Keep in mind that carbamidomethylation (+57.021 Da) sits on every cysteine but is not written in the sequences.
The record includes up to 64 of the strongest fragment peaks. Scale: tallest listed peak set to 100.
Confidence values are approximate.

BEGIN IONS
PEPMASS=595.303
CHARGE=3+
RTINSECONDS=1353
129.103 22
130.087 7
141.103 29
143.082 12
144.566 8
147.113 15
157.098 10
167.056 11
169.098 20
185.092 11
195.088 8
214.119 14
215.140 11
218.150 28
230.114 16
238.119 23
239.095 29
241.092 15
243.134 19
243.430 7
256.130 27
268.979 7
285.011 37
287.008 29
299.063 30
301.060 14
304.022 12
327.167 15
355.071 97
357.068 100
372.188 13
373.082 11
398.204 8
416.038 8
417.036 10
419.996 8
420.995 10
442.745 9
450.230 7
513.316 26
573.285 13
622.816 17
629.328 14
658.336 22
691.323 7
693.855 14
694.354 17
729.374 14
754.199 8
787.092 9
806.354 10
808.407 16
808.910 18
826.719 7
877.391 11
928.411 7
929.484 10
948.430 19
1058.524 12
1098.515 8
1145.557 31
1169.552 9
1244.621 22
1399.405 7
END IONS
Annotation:
147.11  y1
218.15  y2
629.33  y6
929.48  y9
1058.52  y10
1145.56  y11
573.29  y11(2+)
1244.62  y12
622.82  y12(2+)
658.34  y13(2+)
693.86  y14(2+)
729.37  y15(2+)
808.41  y17(2+)
169.10  b2
256.13  b3
327.17  b4
398.20  b5
129.10  y1-H2O
130.09  y1-NH3
238.12  b3-H2O
141.10  a2
214.12  int. AAA
230.11  int. SAA
694.35  y14(2+) M+1
808.91  y17(2+) M+1
Possible sequences: {"APSAAAAVSEGSRPQGEAK": "99%"}
Modified residues: none
Explained intensity: 40%
Bonds covered: 12 of 18
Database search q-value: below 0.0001
Source protein: Proline-rich coiled-coil 2C (prrc2c, A0A8C4DJP4)
Species: Dicentrarchus labrax
Neutral mass: 1782.887 Da
Residues the ladder does not order: A1-P2, G11-R13, P14-E17

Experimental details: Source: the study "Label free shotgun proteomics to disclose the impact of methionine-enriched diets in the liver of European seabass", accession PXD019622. Biological source: Dicentrarchus labrax. Conditions of this sample: material: liver; time: 85 days of feeding. Peptides were generated by digestion with trypsin. Run on Q Exactive.